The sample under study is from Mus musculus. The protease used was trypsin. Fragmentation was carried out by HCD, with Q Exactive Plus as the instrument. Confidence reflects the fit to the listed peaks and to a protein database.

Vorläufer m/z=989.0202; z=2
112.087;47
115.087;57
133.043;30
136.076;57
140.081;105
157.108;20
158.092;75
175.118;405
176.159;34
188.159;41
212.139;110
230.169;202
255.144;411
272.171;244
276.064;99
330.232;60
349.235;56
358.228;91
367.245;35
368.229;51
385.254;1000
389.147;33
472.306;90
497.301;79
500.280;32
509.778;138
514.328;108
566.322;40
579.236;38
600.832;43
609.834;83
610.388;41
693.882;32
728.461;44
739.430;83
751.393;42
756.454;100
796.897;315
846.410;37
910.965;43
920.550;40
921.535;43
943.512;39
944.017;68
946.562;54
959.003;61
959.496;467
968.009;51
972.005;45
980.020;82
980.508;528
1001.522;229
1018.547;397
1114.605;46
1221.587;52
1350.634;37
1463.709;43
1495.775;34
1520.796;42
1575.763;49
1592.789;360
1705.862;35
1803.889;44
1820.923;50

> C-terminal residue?
Arginine (R)

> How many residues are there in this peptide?
Length: 14 residues.

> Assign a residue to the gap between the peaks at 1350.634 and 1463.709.
gap=113.075; residue=leucine or isoleucine (L/I); residue mass=113.084

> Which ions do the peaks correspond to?
385.254: y3+
980.508: precursor-NH3++
959.496: y8+
255.144: y2-NH3+
175.118: y1+
1018.547: b6+
1592.789: b11+
796.897: b11++
272.171: y2+
1001.522: b6-NH3+
230.169: whole tag
514.328: b2+
756.454: b4+
276.064: int C[Carbamidomethyl]D
358.228: b1+
739.430: b4-NH3+
609.834: b8++
980.020: precursor-H2O++
497.301: b2-NH3+
158.092: y1-NH3+
330.232: a1+
1221.587: y10+
368.229: y3-NH3+
1575.763: b11-NH3+
112.087: imm R-NH3
1114.605: b7-NH3+
728.461: a4+
600.832: b8-H2O++
1463.709: y12+
610.388: b3-NH3+
566.322: b7++
1350.634: y11+
846.410: y7+
1705.862: b12+
367.245: y3-H2O+
389.147: int C[Carbamidomethyl]DL
500.280: y4+
133.043: imm C(cam)
157.108: y1-H2O+

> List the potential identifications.
1. [TMT6plex]-QRLEFDISVC[Carbamidomethyl]DLPR (0.99)

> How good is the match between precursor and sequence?
Using the theoretical m/z of 989.0249, one obtains an error of -4.7 ppm.

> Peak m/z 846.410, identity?
What appears at m/z 846.410 is y7+, namely the last 7 residues (SVCDLPR), charge 1+.

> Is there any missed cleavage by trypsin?
1 missed, following R2.